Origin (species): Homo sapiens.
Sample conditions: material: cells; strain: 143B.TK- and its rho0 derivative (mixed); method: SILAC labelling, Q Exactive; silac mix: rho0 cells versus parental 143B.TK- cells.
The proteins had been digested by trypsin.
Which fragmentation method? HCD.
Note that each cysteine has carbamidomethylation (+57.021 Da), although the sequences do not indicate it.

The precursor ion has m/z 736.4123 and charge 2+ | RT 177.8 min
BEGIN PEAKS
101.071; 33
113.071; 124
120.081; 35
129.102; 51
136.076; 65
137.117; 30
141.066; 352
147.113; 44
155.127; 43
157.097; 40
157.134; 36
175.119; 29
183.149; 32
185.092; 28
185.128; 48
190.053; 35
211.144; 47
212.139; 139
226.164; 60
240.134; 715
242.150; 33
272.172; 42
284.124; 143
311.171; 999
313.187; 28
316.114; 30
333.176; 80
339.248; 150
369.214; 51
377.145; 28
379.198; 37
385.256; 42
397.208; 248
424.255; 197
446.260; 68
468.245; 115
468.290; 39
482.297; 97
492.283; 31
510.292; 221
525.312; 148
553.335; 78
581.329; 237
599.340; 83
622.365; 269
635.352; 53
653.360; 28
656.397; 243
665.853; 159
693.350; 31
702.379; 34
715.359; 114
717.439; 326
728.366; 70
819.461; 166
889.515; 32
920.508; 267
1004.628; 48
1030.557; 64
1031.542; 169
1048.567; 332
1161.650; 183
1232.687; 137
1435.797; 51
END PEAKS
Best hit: [Carbamyl]-PVAIQTYPILGEK (very high, 99%)
Calculated mass: 1470.8082 Da; Precursor mass error: +1.2 ppm; Bonds covered: 10 of 12; Source protein: U3 small nucleolar RNA-associated protein 15 homolog (UTP15, Q8TED0); Species: Homo sapiens; Precursor neutral mass: 1470.810 Da
Peak identities: 311.171 b3; 240.134 b2; 141.066 b1; 1048.567 y9; 920.508 y8; 656.397 y6; 581.329 y10^2; 510.292 int. PILGE; 424.255 b4; 1161.650 y10; 1031.542 y9-NH3; 819.461 y7; 212.139 a2; 1232.687 y11; 113.071 a1; 333.176 y3; 446.260 y4; 136.076 imm. Y; 1030.557 y9-H2O; 635.352 b6-H2O; 129.102 y1-H2O; 185.128 int. AI; 211.144 int. PI; 147.113 y1; 157.134 int. AI-CO; 101.071 imm. Q; 242.150 int. IQ; 183.149 int. PI-CO; 653.360 b6; 313.187 int. AIQ